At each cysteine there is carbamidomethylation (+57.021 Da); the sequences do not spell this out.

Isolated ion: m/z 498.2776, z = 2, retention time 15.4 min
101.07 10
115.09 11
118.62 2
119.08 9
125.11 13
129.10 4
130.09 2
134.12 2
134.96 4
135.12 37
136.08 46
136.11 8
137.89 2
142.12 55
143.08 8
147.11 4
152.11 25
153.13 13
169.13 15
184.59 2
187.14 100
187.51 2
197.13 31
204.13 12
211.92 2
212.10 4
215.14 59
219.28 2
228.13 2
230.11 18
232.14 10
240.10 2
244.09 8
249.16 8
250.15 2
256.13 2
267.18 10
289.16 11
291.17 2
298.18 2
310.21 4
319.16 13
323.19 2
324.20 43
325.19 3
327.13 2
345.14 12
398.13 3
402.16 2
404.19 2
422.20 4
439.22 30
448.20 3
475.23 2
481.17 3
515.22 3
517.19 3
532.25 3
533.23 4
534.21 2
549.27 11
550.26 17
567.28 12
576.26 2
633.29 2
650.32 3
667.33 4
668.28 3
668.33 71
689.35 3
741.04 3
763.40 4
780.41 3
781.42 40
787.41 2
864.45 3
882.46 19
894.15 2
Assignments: y1 +K(+6) at 153.13 | y2 +N at 267.18 | y3 +G at 324.20 | y4 +D at 439.22 | y5 +Q at 567.28 | y6 +T at 668.33 | y7 +I at 781.42 | y8 +T at 882.46 | b2 +LT at 215.14 | y1-H2O at 135.12 | y1-NH3 at 136.11 | y2-NH3 at 250.15 | y4-NH3 at 422.20 | y5-H2O at 549.27 | y5-NH3 at 550.26 | y6-H2O at 650.32 | y7-H2O at 763.40 | y8-H2O at 864.45 | b2-H2O at 197.13 | b3-H2O at 310.21 | a2 at 187.14 | internal TQ-H2O at 212.10 | internal TQ at 230.11 | internal QD at 244.09 | internal TQD-H2O at 327.13 | internal TQD at 345.14 | internal TQDG at 402.16 | Q immonium at 101.07
Assignment: LTITQDGNK(+6), 0.99
Modifications: a heavy SILAC label on K9
Molecular formula: C35[13C]6H72N12O16
Error: +1.6 ppm
Share of listed intensity explained: 63%
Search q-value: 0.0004
From protein: Fatty acid-binding protein, intestinal (Fabp2, P55050)
Location: 39-47
Species: Mus musculus
Stretches of unproven order: none

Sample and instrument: Source species: Mus musculus. Experimental condition: treatment: germ-free. Protease: trypsin. For these spectra the fragmentation method was HCD.